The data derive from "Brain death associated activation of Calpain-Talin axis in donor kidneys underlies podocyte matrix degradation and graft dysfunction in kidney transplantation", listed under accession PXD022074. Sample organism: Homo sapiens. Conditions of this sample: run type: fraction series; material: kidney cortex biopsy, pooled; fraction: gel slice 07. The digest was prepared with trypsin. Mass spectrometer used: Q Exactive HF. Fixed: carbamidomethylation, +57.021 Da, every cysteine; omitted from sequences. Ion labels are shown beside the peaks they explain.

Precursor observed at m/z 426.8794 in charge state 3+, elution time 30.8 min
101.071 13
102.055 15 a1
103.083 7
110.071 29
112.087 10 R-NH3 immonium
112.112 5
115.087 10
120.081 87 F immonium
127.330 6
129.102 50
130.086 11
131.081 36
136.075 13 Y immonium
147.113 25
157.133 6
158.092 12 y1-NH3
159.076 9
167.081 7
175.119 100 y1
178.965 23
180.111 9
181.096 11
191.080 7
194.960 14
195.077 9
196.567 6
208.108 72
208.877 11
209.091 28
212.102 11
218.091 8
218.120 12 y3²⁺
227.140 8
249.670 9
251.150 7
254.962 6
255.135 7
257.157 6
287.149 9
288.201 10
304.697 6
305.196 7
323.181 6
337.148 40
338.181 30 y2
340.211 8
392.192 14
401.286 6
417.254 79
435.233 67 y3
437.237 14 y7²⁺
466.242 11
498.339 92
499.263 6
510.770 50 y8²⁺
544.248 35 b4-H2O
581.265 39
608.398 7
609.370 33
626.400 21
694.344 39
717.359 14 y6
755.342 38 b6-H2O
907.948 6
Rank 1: EEFRPNAPYR 0.99
Calculated mass: 1277.6153 Da
Mass error: +0.8 ppm
Explained intensity: 35%
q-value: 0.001
Source protein: 4-aminobutyrate aminotransferase, mitochondrial (ABAT, P80404)
Location: 368-377
Taxon: Homo sapiens
Order taken from the database: P5-A7